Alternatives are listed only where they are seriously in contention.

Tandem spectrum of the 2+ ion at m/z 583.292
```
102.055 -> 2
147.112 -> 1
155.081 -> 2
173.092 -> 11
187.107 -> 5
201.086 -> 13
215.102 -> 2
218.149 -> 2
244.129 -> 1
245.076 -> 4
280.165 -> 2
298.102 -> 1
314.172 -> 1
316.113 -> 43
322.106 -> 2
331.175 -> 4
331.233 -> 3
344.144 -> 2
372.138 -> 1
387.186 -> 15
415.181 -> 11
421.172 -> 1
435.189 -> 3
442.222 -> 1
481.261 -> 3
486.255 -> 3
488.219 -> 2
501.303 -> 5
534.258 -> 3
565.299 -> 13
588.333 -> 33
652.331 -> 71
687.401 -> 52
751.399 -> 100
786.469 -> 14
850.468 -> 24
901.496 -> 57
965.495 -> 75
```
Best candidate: AEDVVSSM(ox)LAK, 99%
PTMs: oxidation on M8 | Formula: C48H84N12O19S | Monoisotopic mass: 1164.5696 Da | Explained intensity: 96% | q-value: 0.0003 | Stretches of unproven order: A1-E2, S7-M8
Matched peaks: imm. E at 102.055 | y1 at 147.112 | a2 at 173.092 | int. VS at 187.107 | b2 at 201.086 | int. DV at 215.102 | y2 at 218.149 | int. ED at 245.076 | b3-H2O at 298.102 | int. DVV at 314.172 | b3 at 316.113 | int. SSM(ox) at 322.106 | y3 at 331.233 | int. EDV at 344.144 | a4 at 387.186 | b4 at 415.181 | int. VSSM(ox) at 421.172 | int. SSM(ox)L at 435.189 | y5-CH4SO at 501.303 | y5 at 565.299 | y6-CH4SO at 588.333 | y6 at 652.331 | y7-CH4SO at 687.401 | y7 at 751.399 | y8-CH4SO at 786.469 | y8 at 850.468 | y9-CH4SO at 901.496 | y9 at 965.495

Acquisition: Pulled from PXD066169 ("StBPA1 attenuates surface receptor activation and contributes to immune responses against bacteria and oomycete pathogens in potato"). The sample was sourced from Solanum tuberosum. The sample: material: recombinant protein (GST-StBPA) in vitro kinase reaction; treatment: MBP-StBAK1 kinase domain. Proteins were digested with trypsin. Source instrument: Q Exactive.